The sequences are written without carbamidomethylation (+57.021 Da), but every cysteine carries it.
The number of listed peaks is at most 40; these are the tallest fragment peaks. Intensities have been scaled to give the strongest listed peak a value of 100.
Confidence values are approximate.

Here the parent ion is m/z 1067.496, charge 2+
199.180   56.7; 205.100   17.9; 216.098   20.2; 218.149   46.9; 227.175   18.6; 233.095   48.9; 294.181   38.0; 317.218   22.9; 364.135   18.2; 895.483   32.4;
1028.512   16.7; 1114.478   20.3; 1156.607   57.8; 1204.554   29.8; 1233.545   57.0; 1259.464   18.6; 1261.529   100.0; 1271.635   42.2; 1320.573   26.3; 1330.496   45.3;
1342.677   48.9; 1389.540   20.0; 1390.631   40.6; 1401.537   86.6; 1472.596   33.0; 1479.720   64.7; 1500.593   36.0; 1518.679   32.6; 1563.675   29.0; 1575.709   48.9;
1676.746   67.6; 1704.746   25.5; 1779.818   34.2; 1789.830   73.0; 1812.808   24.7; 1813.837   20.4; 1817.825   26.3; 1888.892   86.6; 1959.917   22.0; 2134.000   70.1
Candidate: TMMYQHADMAGAAVIAGVFK with a sodium ion in place of a proton (+21.982 Da); the site is not settled [good, 90%]
Observed mass: 2132.977 Da
Marked peaks: y_2 = 294.18, y_13 = 1271.64, y_14 = 1342.68, y_15 = 1479.72, b_2 = 233.10, b_3 = 364.14, b_11 = 1259.46, b_12 = 1330.50, b_13 = 1401.54, b_14 = 1500.59, a_2 = 205.10

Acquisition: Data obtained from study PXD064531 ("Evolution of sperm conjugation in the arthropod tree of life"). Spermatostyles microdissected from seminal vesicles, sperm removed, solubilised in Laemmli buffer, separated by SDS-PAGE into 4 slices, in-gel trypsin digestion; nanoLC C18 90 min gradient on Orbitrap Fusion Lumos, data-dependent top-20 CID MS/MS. The protein sample was treated with trypsin for digestion. What were the spectra measured on? Orbitrap Fusion Lumos.